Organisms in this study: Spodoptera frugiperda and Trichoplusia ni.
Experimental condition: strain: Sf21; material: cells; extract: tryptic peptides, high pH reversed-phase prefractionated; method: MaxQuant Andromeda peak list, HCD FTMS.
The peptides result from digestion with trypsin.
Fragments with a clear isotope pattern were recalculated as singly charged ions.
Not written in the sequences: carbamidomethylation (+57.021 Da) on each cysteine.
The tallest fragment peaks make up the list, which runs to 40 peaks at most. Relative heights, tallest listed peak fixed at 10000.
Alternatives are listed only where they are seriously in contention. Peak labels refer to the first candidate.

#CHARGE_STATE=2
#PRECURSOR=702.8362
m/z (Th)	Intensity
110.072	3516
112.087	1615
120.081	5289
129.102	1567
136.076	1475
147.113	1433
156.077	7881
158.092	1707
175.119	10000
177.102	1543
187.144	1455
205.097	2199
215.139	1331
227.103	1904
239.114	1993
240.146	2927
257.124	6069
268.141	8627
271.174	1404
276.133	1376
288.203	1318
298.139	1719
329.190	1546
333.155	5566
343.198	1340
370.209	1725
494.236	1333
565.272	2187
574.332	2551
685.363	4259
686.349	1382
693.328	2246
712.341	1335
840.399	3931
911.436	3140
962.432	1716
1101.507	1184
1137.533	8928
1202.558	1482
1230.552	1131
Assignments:
ion	m/z
y1 +R	175.12
y5	693.33
y7 +AF	911.44
y9 +PE	1137.53
b2 +[Gln->pyro-Glu]-QR	268.14
b4 +PE	494.24
b5 +A	565.27
b6 +F	712.34
b7 +Q	840.40
b9 +FN	1101.51
b10 +E	1230.55
y1-NH3	158.09
a2	240.15
a10	1202.56
int(PE)	227.10
int(FQ)	276.13
int(PEA)	298.14
immonium R-NH3	112.09
immonium F	120.08
Candidates, best first:
1. [Gln->pyro-Glu]-QRPEAFQFNER - 99%
Precursor error: -0.3 ppm
Bonds covered: 7 of 10
Observed mass: 1403.658 Da